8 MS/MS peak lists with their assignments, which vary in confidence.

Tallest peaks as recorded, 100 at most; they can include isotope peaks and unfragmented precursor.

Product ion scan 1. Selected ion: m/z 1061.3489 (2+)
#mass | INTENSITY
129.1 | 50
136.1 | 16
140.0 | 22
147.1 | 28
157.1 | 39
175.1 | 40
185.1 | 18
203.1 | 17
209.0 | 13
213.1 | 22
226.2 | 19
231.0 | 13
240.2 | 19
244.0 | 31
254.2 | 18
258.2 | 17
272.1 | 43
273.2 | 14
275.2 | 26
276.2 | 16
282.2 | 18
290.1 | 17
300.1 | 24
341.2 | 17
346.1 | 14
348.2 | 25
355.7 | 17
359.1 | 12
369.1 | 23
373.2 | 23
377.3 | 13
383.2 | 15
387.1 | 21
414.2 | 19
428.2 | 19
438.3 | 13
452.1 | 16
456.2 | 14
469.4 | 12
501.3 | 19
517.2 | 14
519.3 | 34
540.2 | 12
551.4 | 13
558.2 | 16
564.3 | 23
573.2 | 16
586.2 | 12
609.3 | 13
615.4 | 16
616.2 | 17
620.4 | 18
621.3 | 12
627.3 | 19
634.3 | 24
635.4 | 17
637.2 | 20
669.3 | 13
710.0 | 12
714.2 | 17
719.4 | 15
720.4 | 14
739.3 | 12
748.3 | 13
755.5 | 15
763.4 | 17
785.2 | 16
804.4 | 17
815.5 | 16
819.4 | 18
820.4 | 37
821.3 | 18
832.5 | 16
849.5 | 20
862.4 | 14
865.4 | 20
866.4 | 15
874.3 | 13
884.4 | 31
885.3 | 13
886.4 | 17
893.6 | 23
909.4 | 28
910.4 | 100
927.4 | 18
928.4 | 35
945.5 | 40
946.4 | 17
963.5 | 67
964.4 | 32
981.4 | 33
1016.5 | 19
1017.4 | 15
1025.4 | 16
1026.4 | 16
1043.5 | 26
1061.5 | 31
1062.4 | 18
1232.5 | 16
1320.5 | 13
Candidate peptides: no confident match

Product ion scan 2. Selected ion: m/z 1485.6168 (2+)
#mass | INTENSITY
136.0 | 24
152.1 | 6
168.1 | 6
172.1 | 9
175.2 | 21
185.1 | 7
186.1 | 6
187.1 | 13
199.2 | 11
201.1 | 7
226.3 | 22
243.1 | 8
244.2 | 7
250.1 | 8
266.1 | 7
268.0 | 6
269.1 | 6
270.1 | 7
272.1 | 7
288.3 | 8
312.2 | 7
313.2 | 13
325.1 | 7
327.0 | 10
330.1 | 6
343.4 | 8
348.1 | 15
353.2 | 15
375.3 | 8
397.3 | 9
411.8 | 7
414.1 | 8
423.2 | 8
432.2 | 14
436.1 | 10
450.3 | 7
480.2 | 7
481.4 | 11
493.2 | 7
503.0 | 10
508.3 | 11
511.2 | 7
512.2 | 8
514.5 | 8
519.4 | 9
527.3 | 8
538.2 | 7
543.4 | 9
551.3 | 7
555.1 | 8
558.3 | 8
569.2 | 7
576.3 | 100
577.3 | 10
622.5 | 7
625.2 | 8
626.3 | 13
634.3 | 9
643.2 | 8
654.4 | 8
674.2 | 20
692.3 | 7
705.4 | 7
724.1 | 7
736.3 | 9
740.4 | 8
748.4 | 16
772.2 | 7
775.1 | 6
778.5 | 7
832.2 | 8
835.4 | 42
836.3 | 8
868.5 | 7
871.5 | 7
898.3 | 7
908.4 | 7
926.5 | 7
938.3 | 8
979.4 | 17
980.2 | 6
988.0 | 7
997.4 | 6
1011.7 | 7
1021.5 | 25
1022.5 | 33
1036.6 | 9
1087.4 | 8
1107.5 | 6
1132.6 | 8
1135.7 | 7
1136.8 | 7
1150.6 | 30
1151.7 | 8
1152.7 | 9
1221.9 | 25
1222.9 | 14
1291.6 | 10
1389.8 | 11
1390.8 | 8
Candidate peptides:
1. DVAGPQSESDLEES[Phospho]GPAAEWSGDGSGSLR (confidence 0.60)
2. DVAGPQS[Phospho]ESDLEESGPAAEWSGDGSGSLR (confidence 0.20)
3. DVAGPQSES[Phospho]DLEESGPAAEWSGDGSGSLR (confidence 0.15)
The fragments leave the site open.
Peak labels under the best match: y_1 at 175.2 | a_2 at 187.1 | y_2 at 288.3 | b_4 at 343.4 | y_3 at 375.3 | y_4 at 432.2 | y_5 at 519.4 | b_6-NH3 at 551.3 | y_6-H2O at 558.3 | y_6 at 576.3 | y_6 isotope at 577.3 | y_8 at 748.4 | y_9 at 835.4 | y_9 isotope at 836.3 | b_9 at 871.5 | y_10 at 1021.5 | y_11-H2O at 1132.6 | y_11 at 1150.6 | y_11 isotope at 1151.7 | y_12 at 1221.9 | y_12 isotope at 1222.9 | y_14 at 1389.8 | y_14 isotope at 1390.8

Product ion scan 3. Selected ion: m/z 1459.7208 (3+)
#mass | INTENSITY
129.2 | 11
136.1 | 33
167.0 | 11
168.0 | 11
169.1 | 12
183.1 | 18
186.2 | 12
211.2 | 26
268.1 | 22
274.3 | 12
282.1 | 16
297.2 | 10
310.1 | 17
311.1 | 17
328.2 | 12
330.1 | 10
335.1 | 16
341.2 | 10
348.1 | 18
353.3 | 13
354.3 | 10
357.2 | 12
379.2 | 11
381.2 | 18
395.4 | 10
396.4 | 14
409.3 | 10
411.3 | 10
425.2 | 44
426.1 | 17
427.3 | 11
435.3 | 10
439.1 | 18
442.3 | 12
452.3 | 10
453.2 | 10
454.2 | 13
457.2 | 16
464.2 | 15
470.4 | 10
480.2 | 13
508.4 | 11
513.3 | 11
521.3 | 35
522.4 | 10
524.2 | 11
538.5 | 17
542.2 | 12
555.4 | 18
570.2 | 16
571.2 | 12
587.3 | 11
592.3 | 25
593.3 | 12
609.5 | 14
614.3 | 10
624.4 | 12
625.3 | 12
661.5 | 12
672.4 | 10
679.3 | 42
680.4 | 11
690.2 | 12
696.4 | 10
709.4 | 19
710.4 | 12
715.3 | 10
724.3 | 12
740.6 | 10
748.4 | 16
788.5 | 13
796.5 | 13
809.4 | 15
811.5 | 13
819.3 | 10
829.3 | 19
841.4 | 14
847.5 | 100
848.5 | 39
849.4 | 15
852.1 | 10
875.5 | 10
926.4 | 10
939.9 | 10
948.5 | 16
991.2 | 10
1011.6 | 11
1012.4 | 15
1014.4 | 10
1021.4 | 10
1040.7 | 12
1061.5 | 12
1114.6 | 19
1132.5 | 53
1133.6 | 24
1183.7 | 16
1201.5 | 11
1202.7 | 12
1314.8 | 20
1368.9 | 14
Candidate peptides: unassigned

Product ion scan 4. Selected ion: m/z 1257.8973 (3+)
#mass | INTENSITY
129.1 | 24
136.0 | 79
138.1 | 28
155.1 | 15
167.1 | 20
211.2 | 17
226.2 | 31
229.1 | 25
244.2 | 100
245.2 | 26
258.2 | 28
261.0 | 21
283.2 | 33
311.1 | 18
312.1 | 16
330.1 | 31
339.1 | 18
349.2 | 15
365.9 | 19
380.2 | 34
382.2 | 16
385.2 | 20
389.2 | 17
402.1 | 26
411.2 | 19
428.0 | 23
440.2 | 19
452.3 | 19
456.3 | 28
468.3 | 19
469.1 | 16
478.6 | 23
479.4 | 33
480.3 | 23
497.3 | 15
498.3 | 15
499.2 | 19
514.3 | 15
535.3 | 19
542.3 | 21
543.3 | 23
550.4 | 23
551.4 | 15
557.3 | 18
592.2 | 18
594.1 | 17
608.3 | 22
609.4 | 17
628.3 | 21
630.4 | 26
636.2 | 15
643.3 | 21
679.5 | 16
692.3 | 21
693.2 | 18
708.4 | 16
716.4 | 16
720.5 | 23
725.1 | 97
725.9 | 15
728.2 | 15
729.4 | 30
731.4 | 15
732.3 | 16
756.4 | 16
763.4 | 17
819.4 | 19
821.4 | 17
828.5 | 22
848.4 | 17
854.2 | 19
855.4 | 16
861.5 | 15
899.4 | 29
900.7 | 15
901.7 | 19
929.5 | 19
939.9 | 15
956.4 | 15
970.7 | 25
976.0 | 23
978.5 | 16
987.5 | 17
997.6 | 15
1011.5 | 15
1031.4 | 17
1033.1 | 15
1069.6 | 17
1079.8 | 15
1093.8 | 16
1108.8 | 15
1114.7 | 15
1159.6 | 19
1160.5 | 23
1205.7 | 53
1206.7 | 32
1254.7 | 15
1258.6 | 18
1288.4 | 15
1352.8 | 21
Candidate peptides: no peptide assigned

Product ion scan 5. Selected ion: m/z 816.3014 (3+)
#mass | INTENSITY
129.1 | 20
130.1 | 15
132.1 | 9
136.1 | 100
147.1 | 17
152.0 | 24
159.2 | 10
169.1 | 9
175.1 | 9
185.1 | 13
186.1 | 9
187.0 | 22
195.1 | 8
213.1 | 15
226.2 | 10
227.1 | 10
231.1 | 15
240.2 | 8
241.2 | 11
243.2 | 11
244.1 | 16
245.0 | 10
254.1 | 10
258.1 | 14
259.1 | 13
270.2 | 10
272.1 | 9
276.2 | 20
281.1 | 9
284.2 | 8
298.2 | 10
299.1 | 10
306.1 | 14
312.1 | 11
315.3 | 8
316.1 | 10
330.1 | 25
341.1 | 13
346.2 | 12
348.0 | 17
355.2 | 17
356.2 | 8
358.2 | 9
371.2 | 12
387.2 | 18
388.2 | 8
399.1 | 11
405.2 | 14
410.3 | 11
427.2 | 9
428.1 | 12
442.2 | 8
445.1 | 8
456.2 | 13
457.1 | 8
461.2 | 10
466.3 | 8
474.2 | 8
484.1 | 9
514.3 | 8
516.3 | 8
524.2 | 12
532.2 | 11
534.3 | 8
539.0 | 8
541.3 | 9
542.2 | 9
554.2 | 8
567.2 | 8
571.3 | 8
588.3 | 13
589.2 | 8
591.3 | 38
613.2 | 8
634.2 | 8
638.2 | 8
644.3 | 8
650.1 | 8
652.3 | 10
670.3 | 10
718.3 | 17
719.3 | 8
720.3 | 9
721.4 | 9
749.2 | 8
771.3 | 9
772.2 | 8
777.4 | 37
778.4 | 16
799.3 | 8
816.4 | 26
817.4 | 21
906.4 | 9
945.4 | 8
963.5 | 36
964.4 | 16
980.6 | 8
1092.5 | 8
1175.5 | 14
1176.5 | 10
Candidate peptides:
1. GGQDDDDAET[Phospho]GLTEGEGEGEEEK (confidence 0.50)
2. GGQDDDDAETGLT[Phospho]EGEGEGEEEK (confidence 0.45)
The fragments leave the site open.
Peak labels under the best match: y_1 at 147.1 | b_3 at 243.2 | y_2 at 276.2 | b_4-NH3 at 341.1 | b_4 at 358.2 | y_3 at 405.2 | b_5-NH3 at 456.2 | y_4-H2O at 516.3 | y_4 at 534.3 | b_6 or y_11-H2O++ at 588.3 | y_5 at 591.3 | y_6 at 720.3 | b_15++ at 771.3 | y_7 at 777.4 | y_7 isotope at 778.4 | y_8 at 906.4 | y_9-H2O at 945.4 | y_9 at 963.5 | y_9 isotope at 964.4 | y_10 at 1092.5

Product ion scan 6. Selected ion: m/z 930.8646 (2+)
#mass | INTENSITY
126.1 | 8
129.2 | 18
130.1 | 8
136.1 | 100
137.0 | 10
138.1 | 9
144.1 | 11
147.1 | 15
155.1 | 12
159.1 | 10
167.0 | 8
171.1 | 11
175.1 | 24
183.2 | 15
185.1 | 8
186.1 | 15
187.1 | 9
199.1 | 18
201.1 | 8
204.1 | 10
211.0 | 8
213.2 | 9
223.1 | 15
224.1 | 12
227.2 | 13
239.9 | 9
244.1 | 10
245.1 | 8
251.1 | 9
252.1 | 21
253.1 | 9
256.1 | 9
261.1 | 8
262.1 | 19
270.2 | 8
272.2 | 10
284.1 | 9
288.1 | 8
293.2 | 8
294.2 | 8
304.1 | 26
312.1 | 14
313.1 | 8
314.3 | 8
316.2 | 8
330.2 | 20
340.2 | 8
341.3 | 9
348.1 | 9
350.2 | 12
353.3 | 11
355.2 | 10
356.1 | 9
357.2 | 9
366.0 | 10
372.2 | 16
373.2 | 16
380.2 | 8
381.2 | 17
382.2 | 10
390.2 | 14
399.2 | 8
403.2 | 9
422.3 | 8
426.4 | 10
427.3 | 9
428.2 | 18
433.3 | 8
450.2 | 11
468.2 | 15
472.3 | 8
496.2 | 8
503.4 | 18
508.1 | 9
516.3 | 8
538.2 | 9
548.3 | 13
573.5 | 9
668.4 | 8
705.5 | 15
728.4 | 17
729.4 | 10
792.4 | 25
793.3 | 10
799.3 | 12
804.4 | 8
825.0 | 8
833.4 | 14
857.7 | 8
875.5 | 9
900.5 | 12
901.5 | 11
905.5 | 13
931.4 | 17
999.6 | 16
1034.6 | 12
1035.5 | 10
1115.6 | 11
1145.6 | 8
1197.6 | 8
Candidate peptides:
1. SLS[Phospho]ES[Phospho]YELSSDLQDK (confidence 0.75)
2. S[Phospho]LSES[Phospho]YELSSDLQDK (confidence 0.15)
The fragments leave the site open.
Peak labels under the best match: y_1-H2O at 129.2 | immonium Y at 136.1 | y_1 at 147.1 | b_2-H2O at 183.2 | b_2 at 201.1 | y_2-H2O at 244.1 | y_2 at 262.1 | b_3-H3PO4 at 270.2 | a_3 at 340.2 | b_3-H2O at 350.2 | y_3-H2O at 372.2 | y_3 at 390.2 | b_4-H3PO4 at 399.2 | y_4 at 503.4 | y_7 at 792.4 | y_7 isotope at 793.3 | y_8 at 905.5 | y_9 at 1034.6 | y_10 at 1197.6

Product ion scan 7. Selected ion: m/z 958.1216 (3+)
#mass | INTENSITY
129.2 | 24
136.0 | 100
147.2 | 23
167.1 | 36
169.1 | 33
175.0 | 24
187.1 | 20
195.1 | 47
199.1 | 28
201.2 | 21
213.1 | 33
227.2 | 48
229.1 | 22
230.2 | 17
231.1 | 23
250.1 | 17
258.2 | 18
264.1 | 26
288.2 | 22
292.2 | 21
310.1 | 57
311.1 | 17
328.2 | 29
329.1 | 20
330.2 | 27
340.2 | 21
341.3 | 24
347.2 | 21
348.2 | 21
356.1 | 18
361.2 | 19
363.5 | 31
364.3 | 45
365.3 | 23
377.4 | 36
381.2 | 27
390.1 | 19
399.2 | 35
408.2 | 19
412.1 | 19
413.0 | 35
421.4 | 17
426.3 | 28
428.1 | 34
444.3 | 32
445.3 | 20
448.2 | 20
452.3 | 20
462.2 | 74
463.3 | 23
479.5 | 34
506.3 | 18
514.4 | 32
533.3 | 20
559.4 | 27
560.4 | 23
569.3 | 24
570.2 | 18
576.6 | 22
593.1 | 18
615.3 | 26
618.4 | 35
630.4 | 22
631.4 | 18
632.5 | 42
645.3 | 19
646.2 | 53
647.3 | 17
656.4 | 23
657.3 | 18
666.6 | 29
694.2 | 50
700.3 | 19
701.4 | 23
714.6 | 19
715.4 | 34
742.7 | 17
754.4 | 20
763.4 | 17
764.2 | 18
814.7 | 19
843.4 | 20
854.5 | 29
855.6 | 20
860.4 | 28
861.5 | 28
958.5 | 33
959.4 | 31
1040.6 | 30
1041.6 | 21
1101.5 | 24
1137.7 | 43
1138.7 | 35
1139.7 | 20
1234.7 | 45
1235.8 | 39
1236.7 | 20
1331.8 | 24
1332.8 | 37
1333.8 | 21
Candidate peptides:
1. ETPAPPPST[Phospho]PPPPPPPPPEIS[Phospho]PSTSLK (confidence 0.70)
2. ETPAPPPS[Phospho]TPPPPPPPPPEIS[Phospho]PSTSLK (confidence 0.20)
The fragments leave the site open.
Peak labels under the best match: y_1-H2O at 129.2 | y_1 at 147.2 | y_3 at 347.2 | b_4 at 399.2 | y_6 at 632.5 | y_13-H3PO4++ at 666.6 | y_7-H3PO4 at 701.4 | y_13++ at 715.4 | y_14++ at 764.2 | y_8-H3PO4 at 814.7 | y_10-H3PO4 at 1040.6 | y_9 at 1041.6 | y_11-H3PO4 at 1137.7 | y_10 at 1138.7 | y_10 isotope at 1139.7 | y_12-H3PO4 at 1234.7 | y_11 at 1235.8 | y_11 isotope at 1236.7 | y_12 at 1332.8 | y_12 isotope at 1333.8

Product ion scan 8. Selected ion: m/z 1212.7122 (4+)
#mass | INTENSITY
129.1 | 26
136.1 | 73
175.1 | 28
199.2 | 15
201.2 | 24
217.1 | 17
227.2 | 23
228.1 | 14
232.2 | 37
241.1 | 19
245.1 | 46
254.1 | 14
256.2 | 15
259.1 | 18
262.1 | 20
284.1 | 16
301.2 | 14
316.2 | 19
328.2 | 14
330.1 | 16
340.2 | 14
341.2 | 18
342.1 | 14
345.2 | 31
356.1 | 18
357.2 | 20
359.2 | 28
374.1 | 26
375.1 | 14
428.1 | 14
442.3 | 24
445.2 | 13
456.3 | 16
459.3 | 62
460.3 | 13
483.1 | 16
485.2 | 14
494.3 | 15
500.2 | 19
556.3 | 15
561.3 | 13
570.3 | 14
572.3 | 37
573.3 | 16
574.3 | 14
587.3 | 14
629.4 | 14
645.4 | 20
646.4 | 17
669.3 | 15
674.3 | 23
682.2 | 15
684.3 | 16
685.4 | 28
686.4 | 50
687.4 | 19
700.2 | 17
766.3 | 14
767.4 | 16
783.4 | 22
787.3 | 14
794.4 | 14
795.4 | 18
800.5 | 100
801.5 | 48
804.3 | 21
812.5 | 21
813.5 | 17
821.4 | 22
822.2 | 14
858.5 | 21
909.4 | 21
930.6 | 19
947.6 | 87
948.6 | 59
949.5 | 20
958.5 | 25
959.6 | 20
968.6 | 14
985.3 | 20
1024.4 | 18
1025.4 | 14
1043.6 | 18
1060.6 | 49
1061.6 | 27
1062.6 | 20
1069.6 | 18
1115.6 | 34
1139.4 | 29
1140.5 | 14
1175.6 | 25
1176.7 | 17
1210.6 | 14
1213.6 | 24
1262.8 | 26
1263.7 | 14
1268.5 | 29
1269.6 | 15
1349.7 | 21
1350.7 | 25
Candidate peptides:
1. YGDTGYHDDDEEEDEAEDEEEEDGKDS[Phospho]DAESSDLFNNLNLGR (confidence 0.65)
2. YGDTGYHDDDEEEDEAEDEEEEDGKDSDAES[Phospho]SDLFNNLNLGR (confidence 0.30)
3. YGDTGYHDDDEEEDEAEDEEEEDGKDSDAESS[Phospho]DLFNNLNLGR (confidence 0.05)
The fragments leave the site open.
Peak labels under the best match: immonium Y at 136.1 | y_1 at 175.1 | y_2 at 232.2 | y_3-NH3 at 328.2 | y_3 at 345.2 | y_4-NH3 at 442.3 | y_4 at 459.3 | y_4 isotope at 460.3 | b_5 at 494.3 | b_10++ at 570.3 | y_5 at 572.3 | y_5 isotope at 573.3 | y_6 at 686.4 | y_6 isotope at 687.4 | y_7-NH3 at 783.4 | b_7 at 794.4 | y_7 at 800.5 | y_7 isotope at 801.5 | b_14++ at 821.4 | b_8 at 909.4 | y_8 at 947.6 | y_8 isotope at 948.6 | b_9 at 1024.4 | b_9 isotope at 1025.4 | y_9-NH3 or b_18++ at 1043.6 | y_9 at 1060.6 | y_9 isotope at 1061.6 | b_10 at 1139.4 | b_10 isotope at 1140.5 | y_10 at 1175.6 | y_10 isotope at 1176.7 | y_11 at 1262.8 | y_11 isotope at 1263.7 | y_12 at 1349.7

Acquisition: Sample from Mus musculus. MS/MS acquired on Orbitrap Fusion Lumos. The fragment scans are low resolution (about ±0.5 m/z).